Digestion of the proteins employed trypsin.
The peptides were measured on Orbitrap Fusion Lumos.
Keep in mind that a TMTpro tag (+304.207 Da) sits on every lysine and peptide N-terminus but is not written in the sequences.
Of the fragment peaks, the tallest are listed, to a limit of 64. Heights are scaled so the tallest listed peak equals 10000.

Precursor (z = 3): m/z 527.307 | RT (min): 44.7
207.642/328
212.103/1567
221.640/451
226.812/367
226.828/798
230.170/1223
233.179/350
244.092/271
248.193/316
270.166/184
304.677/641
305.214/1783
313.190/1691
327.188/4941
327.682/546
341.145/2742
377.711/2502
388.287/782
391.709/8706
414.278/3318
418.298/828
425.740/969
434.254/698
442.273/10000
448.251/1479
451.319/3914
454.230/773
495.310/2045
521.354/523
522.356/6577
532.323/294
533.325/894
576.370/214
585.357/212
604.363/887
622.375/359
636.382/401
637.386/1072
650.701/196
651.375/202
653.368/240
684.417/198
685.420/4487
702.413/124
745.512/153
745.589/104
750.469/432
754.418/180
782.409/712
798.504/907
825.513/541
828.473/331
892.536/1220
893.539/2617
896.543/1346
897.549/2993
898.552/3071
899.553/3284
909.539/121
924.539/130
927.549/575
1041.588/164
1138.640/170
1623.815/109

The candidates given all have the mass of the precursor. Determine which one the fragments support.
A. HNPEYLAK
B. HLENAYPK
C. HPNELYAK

Answer: C
Matched b and y ion counts: 11 for A, 4 for B and 15 for C.

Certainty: very strong, 99%
Annotated peaks: {"451.32": "y(1)", "522.36": "y(2)", "685.42": "y(3)", "798.50": "y(4)", "927.55": "y(5)", "1041.59": "y(6)", "1138.64": "y(7)", "442.27": "b(1)", "221.64": "b(1)++", "270.17": "b(2)++", "653.37": "b(3)", "327.19": "b(3)++", "782.41": "b(4)", "391.71": "b(4)++", "448.25": "b(5)++", "909.54": "y(5)-H2O", "414.28": "a(1)", "754.42": "a(4)", "212.10": "PN internal", "244.09": "NE internal", "341.15": "PNE internal", "454.23": "PNEL internal", "305.21": "intact tag"}